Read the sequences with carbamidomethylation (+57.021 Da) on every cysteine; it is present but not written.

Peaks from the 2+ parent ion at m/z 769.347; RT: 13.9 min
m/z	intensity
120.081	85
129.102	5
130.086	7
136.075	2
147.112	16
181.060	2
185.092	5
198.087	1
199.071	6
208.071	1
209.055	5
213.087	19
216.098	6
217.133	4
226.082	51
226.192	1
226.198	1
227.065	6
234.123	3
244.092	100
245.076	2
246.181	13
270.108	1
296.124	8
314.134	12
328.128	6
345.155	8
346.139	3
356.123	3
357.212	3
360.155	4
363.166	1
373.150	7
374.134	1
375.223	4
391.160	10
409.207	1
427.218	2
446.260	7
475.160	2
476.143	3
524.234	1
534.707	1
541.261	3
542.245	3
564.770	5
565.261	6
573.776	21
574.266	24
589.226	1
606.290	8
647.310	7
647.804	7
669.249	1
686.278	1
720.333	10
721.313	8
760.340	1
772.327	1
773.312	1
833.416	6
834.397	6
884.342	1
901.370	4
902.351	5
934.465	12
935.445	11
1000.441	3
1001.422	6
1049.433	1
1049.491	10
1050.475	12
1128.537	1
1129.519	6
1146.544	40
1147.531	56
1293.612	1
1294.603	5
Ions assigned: [(147.112, "y1 +K"), (246.181, "y2 +V"), (375.223, "y3 +E"), (446.260, "y4 +A"), (606.290, "y5 +C"), (721.313, "y6 +N(deam)"), (834.397, "y7 +L"), (935.445, "y8 +T"), (1050.475, "y9 +D"), (1147.531, "y10 +P"), (574.266, "y10++"), (1294.603, "y11 +F"), (647.804, "y11++"), (244.092, "b2 +EN"), (391.160, "b3 +F"), (129.102, "y1-H2O"), (130.086, "y1-NH3"), (357.212, "y3-H2O"), (1129.519, "y10-H2O"), (565.261, "y10-H2O++"), (226.082, "b2-H2O"), (227.065, "b2-NH3"), (373.150, "b3-H2O"), (374.134, "b3-NH3"), (686.278, "b6-H2O"), (216.098, "a2"), (363.166, "a3"), (760.340, "precursor-H2O++"), (185.092, "internal PD-CO"), (213.087, "internal PD"), (296.124, "internal PDT-H2O"), (314.134, "internal PDT"), (360.155, "internal FPD"), (427.218, "internal PDTL"), (476.143, "internal N(deam)CAE"), (542.245, "internal PDTLN(deam)"), (120.081, "Imm-F")]
Candidate: ENFPDTLN(deam)CAEVK (probable); or ENFPDTLNCAEVK selected as M+1 (unlikely)
Calculated mass: 1536.6766 Da
Bonds covered: 11 of 12
Protein: Kallikrein-8 (KLK8, O60259)
Location: 165-177
Protein's organism: Homo sapiens
Precursor neutral mass: 1536.679 Da
Order not shown by the fragments: E1-N2

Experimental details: Sample: Homo sapiens. Development of a multiplex selected reaction monitoring assay for 15 human tissue kallikreins using synthetic heavy-labeled peptides. Performance was tested on several mass spectrometers and on seminal plasma, sweat and cervico-vaginal fluid. For digestion, trypsin was used. The experiment used HCD for fragmentation.